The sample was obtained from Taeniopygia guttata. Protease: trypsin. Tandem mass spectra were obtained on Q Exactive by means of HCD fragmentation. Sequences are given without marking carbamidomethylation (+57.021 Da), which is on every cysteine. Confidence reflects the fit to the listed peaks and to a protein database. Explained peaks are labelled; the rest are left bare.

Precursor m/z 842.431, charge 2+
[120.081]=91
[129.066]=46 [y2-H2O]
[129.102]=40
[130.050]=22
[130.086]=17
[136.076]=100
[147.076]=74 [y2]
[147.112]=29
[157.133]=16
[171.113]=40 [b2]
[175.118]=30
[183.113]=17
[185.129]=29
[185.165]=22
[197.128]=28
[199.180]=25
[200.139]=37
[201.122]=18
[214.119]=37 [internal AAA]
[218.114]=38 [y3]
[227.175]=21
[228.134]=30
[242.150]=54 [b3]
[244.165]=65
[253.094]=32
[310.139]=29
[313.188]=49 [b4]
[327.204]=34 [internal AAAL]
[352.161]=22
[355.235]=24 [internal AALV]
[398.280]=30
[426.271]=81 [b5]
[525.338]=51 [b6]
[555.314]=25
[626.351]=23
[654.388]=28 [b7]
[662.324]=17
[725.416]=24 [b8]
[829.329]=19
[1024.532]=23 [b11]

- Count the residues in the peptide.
  The peptide is 18 residues long.

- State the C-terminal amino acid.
  A, that is, alanine.

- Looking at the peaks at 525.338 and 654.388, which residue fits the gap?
  Observed 129.050, residue mass 129.043, matched to glutamate (E).

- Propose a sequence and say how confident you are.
  VAAALVEAANNVDDLAGA
Chance of being right: 99%

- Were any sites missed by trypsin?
  Zero.